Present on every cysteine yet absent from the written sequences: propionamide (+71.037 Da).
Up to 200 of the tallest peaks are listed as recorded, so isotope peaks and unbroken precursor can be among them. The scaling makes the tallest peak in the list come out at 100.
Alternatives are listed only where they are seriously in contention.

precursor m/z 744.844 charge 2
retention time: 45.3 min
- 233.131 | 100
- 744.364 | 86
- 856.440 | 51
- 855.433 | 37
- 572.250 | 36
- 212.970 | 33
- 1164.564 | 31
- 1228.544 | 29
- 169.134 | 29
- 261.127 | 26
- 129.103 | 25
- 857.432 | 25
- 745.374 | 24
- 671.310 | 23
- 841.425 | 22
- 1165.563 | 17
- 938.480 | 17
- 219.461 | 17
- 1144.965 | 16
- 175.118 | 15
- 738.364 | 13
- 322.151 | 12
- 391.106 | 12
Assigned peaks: 175.118 y1, 322.151 y2, 572.250 y4, 671.310 y5, 841.425 y7, 1228.544 y11, 261.127 b2, 1164.564 y11-CH4SO, 233.131 a2, 1165.563 y11-CH4SO M+1
Candidate sequences:
1. M[Oxidation]IGENSGLVSYM[Oxidation]R	0.99
Share of listed intensity explained: 45%
Bonds covered: 6 of 12
From protein: EPM2A interacting protein 1 (EPM2AIP1, A0AAA9T2N9)
Position in protein: 253-265
Taxon: Bos taurus
Observed mass: 1487.673 Da

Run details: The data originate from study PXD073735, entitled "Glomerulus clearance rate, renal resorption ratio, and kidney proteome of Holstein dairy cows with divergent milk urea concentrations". Species: Bos taurus. Conditions of this sample: strain: German Holstein; material: kidney cortex and medulla; medium: total mixed ration, 15% crude protein. Proteins were subjected to digestion with trypsin. Instrument: Q Exactive HF.